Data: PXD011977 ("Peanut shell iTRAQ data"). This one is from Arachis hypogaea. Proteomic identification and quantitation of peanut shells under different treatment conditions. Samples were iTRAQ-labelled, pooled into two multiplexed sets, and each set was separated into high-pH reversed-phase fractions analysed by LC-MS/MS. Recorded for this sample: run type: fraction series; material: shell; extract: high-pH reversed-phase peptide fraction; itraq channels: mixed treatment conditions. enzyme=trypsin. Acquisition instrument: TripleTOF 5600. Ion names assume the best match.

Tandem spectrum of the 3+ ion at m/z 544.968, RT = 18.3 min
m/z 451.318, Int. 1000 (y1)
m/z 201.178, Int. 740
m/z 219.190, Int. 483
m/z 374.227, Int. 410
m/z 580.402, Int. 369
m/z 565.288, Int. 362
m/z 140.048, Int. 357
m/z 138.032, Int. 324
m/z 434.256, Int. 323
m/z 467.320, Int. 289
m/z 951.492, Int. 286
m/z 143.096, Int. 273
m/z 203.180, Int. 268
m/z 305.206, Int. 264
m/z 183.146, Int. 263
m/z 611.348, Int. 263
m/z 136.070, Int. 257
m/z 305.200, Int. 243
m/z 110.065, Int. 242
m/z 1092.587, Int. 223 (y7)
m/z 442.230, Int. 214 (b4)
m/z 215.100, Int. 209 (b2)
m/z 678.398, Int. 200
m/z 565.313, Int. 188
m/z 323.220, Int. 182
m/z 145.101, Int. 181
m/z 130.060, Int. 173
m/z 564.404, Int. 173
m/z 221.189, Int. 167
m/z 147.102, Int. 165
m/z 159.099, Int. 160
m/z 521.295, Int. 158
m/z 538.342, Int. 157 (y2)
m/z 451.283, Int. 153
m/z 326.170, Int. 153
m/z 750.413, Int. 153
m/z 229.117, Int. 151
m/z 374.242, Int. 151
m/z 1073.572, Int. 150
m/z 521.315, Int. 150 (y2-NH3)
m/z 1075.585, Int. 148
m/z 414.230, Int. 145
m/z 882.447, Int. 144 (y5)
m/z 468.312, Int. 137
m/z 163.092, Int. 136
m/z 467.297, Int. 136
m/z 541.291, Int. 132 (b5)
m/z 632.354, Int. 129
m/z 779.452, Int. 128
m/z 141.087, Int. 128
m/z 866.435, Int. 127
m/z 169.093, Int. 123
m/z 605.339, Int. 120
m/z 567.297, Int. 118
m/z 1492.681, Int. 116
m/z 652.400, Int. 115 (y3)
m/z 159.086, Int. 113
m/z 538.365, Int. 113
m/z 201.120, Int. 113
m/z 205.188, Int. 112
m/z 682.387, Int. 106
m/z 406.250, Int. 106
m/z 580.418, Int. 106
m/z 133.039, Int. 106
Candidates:
  VDLNVPLDDNSK(itraq8) (confidence 99%)
Mods: an iTRAQ 8-plex tag on K12 | Chemical formula: C63[13C]7H117N18[15N]O25 | Calculated monoisotopic mass: 1631.8673 Da | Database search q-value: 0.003 | Observed mass: 1631.882 Da